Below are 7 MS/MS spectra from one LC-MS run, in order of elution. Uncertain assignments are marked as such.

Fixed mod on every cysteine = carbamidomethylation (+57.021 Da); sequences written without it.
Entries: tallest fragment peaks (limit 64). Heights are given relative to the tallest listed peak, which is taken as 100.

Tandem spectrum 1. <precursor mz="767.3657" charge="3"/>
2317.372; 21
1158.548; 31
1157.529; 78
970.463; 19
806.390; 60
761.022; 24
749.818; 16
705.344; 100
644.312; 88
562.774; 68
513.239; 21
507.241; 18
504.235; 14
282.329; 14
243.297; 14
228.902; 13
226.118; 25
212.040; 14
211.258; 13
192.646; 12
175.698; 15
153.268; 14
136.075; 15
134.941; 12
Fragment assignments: [(507.24, "y5"), (705.34, "y7"), (806.39, "y8"), (1157.53, "y11"), (644.31, "b7"), (513.24, "b11-H2O++"), (562.77, "b12-H2O++"), (761.02, "parent-H2O+++"), (226.12, "int(PQ)"), (136.08, "imm(Y)")]
Rank 1: RQGASSGPQSSVSTYTPTTDSGK isolated at M+1 (60%)

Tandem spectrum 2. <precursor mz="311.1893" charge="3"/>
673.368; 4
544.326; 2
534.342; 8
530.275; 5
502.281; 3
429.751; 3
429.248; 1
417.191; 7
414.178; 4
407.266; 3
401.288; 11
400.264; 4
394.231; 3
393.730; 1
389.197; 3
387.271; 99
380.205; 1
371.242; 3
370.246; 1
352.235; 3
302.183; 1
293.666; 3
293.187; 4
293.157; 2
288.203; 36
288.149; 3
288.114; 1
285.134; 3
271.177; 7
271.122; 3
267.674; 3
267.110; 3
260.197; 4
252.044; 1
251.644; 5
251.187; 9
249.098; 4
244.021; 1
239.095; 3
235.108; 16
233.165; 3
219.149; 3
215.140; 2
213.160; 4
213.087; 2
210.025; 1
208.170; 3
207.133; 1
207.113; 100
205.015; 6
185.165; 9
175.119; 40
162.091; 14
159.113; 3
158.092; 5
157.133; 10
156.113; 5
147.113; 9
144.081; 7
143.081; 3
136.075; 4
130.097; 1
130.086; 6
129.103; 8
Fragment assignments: [(175.12, "y1"), (288.20, "y2"), (401.29, "y3"), (400.26, "y6++"), (288.15, "b2"), (417.19, "b3"), (530.28, "b4"), (158.09, "y1-NH3"), (271.18, "y2-NH3"), (271.12, "b2-NH3"), (389.20, "a3"), (502.28, "a4")]
Rank 1: MREILIR isolated at M+1 (45%); alternatively MRELILR isolated at M+1 (45%)

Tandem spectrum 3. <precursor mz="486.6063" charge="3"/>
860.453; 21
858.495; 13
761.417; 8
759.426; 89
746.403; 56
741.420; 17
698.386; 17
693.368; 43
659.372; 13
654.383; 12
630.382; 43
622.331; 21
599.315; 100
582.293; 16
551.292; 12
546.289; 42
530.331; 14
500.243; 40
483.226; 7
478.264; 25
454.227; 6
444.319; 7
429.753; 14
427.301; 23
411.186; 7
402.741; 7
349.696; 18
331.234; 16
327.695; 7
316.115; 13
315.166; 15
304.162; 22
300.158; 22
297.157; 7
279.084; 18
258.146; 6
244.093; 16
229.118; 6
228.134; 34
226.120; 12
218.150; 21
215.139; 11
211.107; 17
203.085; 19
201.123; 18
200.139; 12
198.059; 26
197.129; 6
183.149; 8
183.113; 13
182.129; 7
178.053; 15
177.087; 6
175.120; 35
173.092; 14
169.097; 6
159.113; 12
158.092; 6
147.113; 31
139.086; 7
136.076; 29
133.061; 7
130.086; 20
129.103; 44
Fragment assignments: [(147.11, "y1"), (218.15, "y2"), (331.23, "y3"), (444.32, "y4"), (630.38, "y6"), (759.43, "y7"), (858.50, "y8"), (429.75, "y8++"), (500.24, "b4"), (599.32, "b5"), (300.16, "b5++"), (698.39, "b6"), (349.70, "b6++"), (129.10, "y1-H2O"), (130.09, "y1-NH3"), (200.14, "y2-H2O"), (201.12, "y2-NH3"), (741.42, "y7-H2O"), (226.12, "b2-NH3"), (483.23, "b4-NH3"), (582.29, "b5-NH3"), (211.11, "int(VE-H2O)"), (228.13, "int(QV)"), (229.12, "int(VE)"), (244.09, "int(NE)"), (316.12, "int(EGE)")]
Rank 1: KNEQVVEGEILAK isolated at M+1 (99%)
Mods: none | Chemical formula: C63H109N17O22 | Organism: Dictyostelium discoideum | Stretches of unproven order: K1-Q4, G8-E9

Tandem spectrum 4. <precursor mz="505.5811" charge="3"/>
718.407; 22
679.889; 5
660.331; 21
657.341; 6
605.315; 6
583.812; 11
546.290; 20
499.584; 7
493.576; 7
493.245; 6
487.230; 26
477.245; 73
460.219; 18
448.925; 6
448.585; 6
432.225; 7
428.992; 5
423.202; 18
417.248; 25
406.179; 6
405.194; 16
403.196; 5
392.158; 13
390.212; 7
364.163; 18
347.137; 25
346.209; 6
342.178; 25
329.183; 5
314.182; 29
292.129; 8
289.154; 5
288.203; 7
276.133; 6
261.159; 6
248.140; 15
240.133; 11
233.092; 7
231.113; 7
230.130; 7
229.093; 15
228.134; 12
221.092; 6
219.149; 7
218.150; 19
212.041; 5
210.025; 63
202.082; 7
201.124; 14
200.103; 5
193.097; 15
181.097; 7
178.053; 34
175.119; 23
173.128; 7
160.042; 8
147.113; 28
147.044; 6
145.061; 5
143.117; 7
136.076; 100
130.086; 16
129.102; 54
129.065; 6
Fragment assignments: [(147.11, "y1"), (218.15, "y2"), (346.21, "y3"), (417.25, "y4"), (546.29, "y5"), (660.33, "y6"), (276.13, "b2"), (423.20, "b3"), (129.10, "y1-H2O"), (130.09, "y1-NH3"), (201.12, "y2-NH3"), (329.18, "y3-NH3"), (405.19, "b3-H2O"), (406.18, "b3-NH3"), (605.32, "b5-H2O"), (248.14, "a2")]
Rank 1: QFFVTSGSNEAQAK isolated at M+1 (99%)
Mods: none | Chemical formula: C66H100N18O23 | Organism: Dictyostelium discoideum | Stretches of unproven order: Q1-F2, V4-S8

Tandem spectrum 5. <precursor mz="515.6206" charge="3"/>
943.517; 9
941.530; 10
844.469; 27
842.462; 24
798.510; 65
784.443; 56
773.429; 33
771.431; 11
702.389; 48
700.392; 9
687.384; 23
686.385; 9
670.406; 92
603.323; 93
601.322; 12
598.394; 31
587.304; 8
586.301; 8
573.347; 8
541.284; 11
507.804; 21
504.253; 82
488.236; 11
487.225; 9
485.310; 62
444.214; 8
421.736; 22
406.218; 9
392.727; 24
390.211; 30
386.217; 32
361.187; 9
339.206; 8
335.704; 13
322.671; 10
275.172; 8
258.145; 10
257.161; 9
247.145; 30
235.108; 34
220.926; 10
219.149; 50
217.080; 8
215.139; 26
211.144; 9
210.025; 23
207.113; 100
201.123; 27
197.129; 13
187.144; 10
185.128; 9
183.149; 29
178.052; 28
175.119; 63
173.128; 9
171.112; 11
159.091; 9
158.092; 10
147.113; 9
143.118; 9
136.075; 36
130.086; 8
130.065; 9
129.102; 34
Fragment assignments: [(175.12, "y1"), (390.21, "y3"), (504.25, "y4"), (603.32, "y5"), (702.39, "y6"), (773.43, "y7"), (844.47, "y8"), (215.14, "b2"), (488.24, "b5"), (601.32, "b6"), (700.39, "b7"), (771.43, "b8"), (842.46, "b9"), (941.53, "b10"), (158.09, "y1-NH3"), (487.23, "y4-NH3"), (586.30, "y5-NH3"), (197.13, "b2-H2O"), (187.14, "a2"), (587.30, "y5-NH3 isotope")]
Rank 1: ITDSALVAAVVNSQR isolated at M+1 (99%)
Mods: none | Chemical formula: C65H114N20O23 | Organism: Dictyostelium discoideum | Stretches of unproven order: I1-T2, D3-A5, S13-Q14

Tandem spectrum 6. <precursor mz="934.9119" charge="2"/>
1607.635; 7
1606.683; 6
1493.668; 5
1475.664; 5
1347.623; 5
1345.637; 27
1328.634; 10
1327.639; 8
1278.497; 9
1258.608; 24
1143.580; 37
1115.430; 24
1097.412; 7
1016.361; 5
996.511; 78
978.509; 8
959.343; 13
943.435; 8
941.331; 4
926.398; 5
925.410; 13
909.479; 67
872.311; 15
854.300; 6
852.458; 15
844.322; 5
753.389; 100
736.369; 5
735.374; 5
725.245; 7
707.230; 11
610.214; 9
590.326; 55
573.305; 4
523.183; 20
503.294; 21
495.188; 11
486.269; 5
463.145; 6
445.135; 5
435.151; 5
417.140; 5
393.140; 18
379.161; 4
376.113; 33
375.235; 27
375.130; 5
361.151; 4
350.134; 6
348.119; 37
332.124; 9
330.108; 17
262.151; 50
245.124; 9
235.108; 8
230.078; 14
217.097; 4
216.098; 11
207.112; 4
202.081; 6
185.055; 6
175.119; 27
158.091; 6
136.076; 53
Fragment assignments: [(175.12, "y1"), (262.15, "y2"), (1115.43, "y9"), (1278.50, "y10"), (590.33, "b5"), (753.39, "b6"), (1606.68, "b13"), (158.09, "y1-NH3"), (245.12, "y2-NH3"), (1097.41, "y9-H2O"), (735.37, "b6-H2O"), (925.41, "parent-H2O++"), (136.08, "imm(Y)")]
Rank 1: EIHPIYFMEEDSDSR isolated at M+1 (30%)

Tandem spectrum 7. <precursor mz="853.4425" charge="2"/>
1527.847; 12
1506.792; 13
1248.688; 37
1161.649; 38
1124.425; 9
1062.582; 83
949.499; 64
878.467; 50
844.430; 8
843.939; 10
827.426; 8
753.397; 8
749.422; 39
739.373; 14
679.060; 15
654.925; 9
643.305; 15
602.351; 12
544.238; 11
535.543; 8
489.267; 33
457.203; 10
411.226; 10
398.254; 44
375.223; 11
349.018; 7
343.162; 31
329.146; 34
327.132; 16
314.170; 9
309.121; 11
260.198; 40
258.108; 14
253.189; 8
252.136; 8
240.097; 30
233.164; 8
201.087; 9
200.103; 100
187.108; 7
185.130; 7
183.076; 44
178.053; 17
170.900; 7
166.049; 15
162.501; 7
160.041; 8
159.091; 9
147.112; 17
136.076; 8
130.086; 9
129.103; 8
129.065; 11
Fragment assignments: [(147.11, "y1"), (260.20, "y2"), (375.22, "y3"), (489.27, "y4"), (602.35, "y5"), (749.42, "y6"), (878.47, "y7"), (949.50, "y8"), (1062.58, "y9"), (1161.65, "y10"), (1248.69, "y11"), (753.40, "y13++"), (200.10, "b2"), (329.15, "b3"), (457.20, "b4"), (544.24, "b5"), (643.31, "b6"), (827.43, "b8"), (129.10, "y1-H2O"), (130.09, "y1-NH3"), (183.08, "b2-NH3"), (843.94, "parent-H2O++"), (844.43, "parent-NH3++"), (185.13, "int(LA)"), (187.11, "int(SV)"), (201.09, "int(AE)"), (240.10, "int(QE-H2O)"), (258.11, "int(QE)"), (314.17, "int(LAE)"), (343.16, "int(LND)")]
Rank 1: AQEQSVLAEFLNDIK isolated at M+1 (99%)
Mods: none | Chemical formula: C75H121N19O26 | Organism: Dictyostelium discoideum | Stretches of unproven order: A1-Q2

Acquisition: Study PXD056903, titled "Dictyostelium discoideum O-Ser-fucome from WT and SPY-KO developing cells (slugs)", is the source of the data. Sample organism: Dictyostelium discoideum. O-fucosylated proteins of Dictyostelium discoideum slugs were captured by immunoprecipitation with anti-O-Ser-fucose antibodies. Wild-type AX3 was compared with a spy knockout lacking the O-fucosyltransferase, using three biological replicates with three technical replicates each. Sample conditions: strain: AX3; genotype: wild type; treatment: immunoprecipitation with anti-O-Ser-fucose antibody; extract: anti-FOS immunoprecipitate. The digesting enzyme was trypsin. Fragmentation was carried out by HCD, with Q Exactive Plus as the instrument.